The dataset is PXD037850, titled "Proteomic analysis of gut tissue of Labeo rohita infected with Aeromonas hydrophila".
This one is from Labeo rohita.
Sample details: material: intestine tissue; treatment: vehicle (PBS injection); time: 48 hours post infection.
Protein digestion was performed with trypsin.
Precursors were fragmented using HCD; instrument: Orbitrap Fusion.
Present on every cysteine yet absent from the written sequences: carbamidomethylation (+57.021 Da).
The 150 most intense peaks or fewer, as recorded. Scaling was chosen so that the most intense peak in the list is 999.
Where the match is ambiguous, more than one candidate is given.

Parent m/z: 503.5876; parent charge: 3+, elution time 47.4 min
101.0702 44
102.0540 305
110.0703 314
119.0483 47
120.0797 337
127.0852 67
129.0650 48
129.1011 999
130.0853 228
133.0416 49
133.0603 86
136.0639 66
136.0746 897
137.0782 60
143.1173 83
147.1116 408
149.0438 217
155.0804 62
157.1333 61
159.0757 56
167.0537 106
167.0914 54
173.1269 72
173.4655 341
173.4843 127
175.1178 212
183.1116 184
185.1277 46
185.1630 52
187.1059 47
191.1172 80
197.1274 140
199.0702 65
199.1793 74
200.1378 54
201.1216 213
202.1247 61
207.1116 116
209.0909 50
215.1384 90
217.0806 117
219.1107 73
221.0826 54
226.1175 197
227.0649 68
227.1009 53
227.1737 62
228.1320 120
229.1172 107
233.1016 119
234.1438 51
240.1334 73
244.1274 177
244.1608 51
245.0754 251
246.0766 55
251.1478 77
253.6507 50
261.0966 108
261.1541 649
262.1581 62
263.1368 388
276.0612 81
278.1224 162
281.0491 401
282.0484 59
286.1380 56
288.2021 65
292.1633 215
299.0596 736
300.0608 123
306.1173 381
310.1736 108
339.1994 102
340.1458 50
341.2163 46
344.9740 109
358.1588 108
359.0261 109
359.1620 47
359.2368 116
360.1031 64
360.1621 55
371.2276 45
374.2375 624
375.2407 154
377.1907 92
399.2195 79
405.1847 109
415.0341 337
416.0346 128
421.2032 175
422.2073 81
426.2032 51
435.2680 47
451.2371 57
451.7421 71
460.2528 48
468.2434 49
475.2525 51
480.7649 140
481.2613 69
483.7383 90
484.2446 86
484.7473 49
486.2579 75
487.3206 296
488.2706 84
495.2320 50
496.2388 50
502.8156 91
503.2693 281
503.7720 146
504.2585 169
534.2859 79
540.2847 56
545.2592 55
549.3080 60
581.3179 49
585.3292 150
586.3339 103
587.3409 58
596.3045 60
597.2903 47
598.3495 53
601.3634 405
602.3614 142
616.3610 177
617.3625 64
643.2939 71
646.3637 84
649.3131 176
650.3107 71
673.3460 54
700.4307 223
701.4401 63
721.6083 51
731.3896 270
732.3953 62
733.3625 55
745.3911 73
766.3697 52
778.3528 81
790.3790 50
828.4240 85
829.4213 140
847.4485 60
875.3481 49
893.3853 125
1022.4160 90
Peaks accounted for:
147.1116  y1 +K
261.1541  y2 +N
374.2375  y3 +L
487.3206  y4 +I
244.1608  y4++
616.3610  y5 +E
731.3896  y6 +D
673.3460  y11++
292.1633  b2 +YK
421.2032  b3 +E
534.2859  b4 +I
649.3131  b5 +D
778.3528  b6 +E
893.3853  b7 +D
1022.4160  b8 +E
129.1011  y1-H2O
130.0853  y1-NH3
244.1274  y2-NH3
598.3495  y5-H2O
340.1458  internal-EID-H2O
341.2163  internal-ILN
358.1588  internal-EID
360.1031  internal-DED
371.2276  internal-KEI
102.0540  imm E
136.0746  imm Y
137.0782  imm Y M+1
262.1581  y2 M+1
359.1620  internal-EID M+1
375.2407  y3 M+1
422.2073  b3 M+1
617.3625  y5 M+1
650.3107  b5 M+1
732.3953  y6 M+1
Best candidate: YKEIDEDEILNK (99%)
Molecular formula: C66H105N15O25; Explained intensity: 35%; Bonds covered: 11 of 11; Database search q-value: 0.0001; Observed mass: 1507.741 Da; Residues the ladder does not order: none